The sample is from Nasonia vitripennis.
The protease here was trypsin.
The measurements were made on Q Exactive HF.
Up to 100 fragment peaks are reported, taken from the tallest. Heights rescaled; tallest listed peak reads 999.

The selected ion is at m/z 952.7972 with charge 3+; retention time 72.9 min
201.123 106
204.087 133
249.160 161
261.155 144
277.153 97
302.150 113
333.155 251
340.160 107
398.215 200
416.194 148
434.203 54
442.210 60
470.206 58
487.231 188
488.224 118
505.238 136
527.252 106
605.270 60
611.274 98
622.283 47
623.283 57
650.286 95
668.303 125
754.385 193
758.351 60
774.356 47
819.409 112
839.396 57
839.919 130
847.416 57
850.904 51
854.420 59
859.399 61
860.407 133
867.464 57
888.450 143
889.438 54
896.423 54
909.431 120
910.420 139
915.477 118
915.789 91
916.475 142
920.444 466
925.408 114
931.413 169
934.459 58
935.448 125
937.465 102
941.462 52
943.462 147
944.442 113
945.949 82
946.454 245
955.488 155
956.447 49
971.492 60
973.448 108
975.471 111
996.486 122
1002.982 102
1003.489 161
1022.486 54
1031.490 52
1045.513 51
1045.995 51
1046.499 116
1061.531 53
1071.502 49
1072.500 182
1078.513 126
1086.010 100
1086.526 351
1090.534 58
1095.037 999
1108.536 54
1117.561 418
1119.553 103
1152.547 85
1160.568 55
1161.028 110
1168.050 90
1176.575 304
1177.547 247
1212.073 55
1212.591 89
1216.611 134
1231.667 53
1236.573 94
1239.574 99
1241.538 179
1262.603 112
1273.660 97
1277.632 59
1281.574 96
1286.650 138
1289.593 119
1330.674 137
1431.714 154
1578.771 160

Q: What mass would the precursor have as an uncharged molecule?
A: 2855.370 Da, i.e. (m/z − 1.00728) × 3.

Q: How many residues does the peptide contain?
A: It contains 26 residues.

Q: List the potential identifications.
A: NAFTAYPSGGPSQFTNVYSINLEHNK, probability 90%

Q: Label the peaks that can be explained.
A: 261.16 y2 | 398.22 y3 | 527.25 y4 | 754.39 y6 | 867.46 y7 | 1117.56 y9 | 1216.61 y10 | 1330.67 y11 | 1431.71 y12 | 1578.77 y13 | 1002.98 y18++ | 1046.50 y19++ | 1095.04 y20++ | 1176.58 y21++ | 1212.07 y22++ | 1262.60 y23++ | 333.16 b3 | 434.20 b4 | 505.24 b5 | 668.30 b6 | 937.47 y8-NH3 | 888.45 y15-H2O++ | 1086.01 y20-H2O++ | 1086.53 y20-NH3++ | 1168.05 y21-NH3++ | 416.19 b4-H2O | 487.23 b5-H2O | 650.29 b6-H2O | 1289.59 b24-H2O++ | 201.12 internal-SI | 1003.49 y18++ iso1

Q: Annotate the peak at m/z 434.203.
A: What appears at m/z 434.203 is b4, namely the first 4 residues (NAFT), charge 1+.